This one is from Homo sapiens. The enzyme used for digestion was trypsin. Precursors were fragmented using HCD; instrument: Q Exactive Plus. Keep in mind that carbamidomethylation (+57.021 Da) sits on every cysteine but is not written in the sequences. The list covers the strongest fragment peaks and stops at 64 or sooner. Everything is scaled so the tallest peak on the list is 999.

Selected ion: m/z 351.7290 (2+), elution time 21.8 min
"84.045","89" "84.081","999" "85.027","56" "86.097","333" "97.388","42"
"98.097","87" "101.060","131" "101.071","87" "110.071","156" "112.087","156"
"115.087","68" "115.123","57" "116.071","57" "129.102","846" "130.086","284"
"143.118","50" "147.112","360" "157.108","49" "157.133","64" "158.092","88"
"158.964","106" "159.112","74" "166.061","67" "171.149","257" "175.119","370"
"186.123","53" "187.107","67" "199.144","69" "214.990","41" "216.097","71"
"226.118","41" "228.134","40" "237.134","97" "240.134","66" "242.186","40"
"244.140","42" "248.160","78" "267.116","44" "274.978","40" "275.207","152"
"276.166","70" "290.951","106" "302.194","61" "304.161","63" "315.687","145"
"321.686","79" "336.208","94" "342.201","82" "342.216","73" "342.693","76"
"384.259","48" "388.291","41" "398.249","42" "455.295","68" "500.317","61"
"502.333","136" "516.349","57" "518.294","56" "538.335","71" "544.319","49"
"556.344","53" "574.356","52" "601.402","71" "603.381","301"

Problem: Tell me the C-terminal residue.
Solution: K (lysine).

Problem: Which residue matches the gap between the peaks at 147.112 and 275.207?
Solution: The residue mass of lysine (K) is 128.095, which matches the gap of 128.095.

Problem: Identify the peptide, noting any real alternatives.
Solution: SVAGLKK, 0.85; or VSAGLKK, 0.10
Two adjacent residues could be the other way round.

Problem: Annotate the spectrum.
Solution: 84.081: immonium K-NH3, 129.102: y1-H2O, 147.112: y1, 86.097: immonium L/I, 130.086: y1-NH3, 275.207: y2, 159.112: a2, 538.335: b6-H2O, 187.107: b2, 240.134: b3-H2O, 516.349: y5, 556.344: b6, 388.291: y3

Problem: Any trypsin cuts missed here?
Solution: 1, on the C-terminal side of K6.

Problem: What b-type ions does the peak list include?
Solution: b2 and b6.

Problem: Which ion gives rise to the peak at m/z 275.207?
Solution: You are looking at y2 at m/z 275.207, which corresponds to the last 2 residues (KK), charge 1+.

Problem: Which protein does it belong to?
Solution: Endophilin-A2 (SH3GL1, Q99961), residues 2 to 8; the same sequence is also encoded elsewhere (other genes: 2).